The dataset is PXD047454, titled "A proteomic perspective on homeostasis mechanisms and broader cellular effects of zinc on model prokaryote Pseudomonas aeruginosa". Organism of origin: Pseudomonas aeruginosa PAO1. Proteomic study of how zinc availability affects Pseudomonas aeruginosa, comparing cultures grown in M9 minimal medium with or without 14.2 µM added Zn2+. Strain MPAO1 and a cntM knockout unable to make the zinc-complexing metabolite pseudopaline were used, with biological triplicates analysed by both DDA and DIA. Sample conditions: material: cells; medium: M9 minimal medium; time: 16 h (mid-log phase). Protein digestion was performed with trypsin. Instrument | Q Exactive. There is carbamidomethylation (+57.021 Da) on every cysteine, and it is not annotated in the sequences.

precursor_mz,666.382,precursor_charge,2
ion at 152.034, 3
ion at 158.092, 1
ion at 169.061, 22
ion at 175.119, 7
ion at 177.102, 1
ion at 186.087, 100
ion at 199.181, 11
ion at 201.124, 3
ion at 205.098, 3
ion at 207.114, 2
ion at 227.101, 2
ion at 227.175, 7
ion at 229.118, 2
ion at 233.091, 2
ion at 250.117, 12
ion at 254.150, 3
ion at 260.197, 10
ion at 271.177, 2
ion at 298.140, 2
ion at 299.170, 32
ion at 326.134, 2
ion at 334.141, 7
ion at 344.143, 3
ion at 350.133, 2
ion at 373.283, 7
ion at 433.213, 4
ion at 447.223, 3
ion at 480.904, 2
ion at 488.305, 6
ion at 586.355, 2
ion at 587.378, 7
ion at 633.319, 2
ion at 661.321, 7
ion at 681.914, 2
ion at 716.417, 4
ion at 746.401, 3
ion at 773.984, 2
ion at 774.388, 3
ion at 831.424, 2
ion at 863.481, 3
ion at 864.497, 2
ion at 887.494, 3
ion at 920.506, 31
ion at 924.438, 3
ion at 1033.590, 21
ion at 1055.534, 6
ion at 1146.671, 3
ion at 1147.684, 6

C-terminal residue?
The residue is lysine (K).

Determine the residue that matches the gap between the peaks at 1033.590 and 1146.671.
They sit 113.081 apart, and that matches leucine or isoleucine (L/I) (residue mass 113.084).

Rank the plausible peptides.
GQIIGFEVDLLK
Confidence: 99%
Not ruled out: none found

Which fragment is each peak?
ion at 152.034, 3 n/a
ion at 158.092, 1 a2
ion at 169.061, 22 b2-NH3
ion at 175.119, 7 n/a
ion at 177.102, 1 int(GF-CO)
ion at 186.087, 100 b2
ion at 199.181, 11 int(II-CO)
ion at 201.124, 3 int(EV-CO)
ion at 205.098, 3 int(GF)
ion at 207.114, 2 n/a
ion at 227.101, 2 n/a
ion at 227.175, 7 int(II)
ion at 229.118, 2 int(EV)
ion at 233.091, 2 n/a
ion at 250.117, 12 n/a
ion at 254.150, 3 n/a
ion at 260.197, 10 y2
ion at 271.177, 2 a3
ion at 298.140, 2 n/a
ion at 299.170, 32 b3
ion at 326.134, 2 int(EVD-H2O)
ion at 334.141, 7 int(GFE)
ion at 344.143, 3 int(EVD)
ion at 350.133, 2 n/a
ion at 373.283, 7 y3
ion at 433.213, 4 n/a
ion at 447.223, 3 int(IGFE)
ion at 480.904, 2 n/a
ion at 488.305, 6 y4
ion at 586.355, 2 n/a
ion at 587.378, 7 y5
ion at 633.319, 2 n/a
ion at 661.321, 7 n/a
ion at 681.914, 2 n/a
ion at 716.417, 4 y6
ion at 746.401, 3 n/a
ion at 773.984, 2 n/a
ion at 774.388, 3 n/a
ion at 831.424, 2 n/a
ion at 863.481, 3 y7
ion at 864.497, 2 n/a
ion at 887.494, 3 n/a
ion at 920.506, 31 y8
ion at 924.438, 3 n/a
ion at 1033.590, 21 y9
ion at 1055.534, 6 b10-NH3
ion at 1146.671, 3 y10
ion at 1147.684, 6 n/a

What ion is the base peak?
The peak at m/z 186.087 is assigned to b2, which represents the first 2 residues (GQ), charge 1+.

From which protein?
Probable binding protein component of ABC transporter (PA5076, Q9HUA7), residues 54 to 65.